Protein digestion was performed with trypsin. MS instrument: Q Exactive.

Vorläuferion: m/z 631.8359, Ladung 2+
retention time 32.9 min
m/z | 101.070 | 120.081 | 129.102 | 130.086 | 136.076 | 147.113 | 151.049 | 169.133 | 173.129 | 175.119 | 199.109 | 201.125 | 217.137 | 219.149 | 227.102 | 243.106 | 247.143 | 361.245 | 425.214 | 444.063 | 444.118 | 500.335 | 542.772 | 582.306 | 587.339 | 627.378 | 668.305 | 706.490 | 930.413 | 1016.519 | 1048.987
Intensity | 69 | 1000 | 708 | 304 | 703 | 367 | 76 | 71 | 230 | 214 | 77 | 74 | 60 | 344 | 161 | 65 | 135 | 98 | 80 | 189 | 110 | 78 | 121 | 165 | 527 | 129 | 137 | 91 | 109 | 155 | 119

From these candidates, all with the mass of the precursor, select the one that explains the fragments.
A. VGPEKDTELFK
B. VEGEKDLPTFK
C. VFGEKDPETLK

Best fit: C

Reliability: 0.99
Fragment ions: 120.081 imm(F) | 129.102 y1-H2O | 130.086 y1-NH3 | 147.113 y1 | 199.109 internal PE-CO | 219.149 a2 | 227.102 internal PE | 247.143 b2 | 361.245 y3 | 582.306 y10 2+ | 587.339 y5 | 1016.519 y9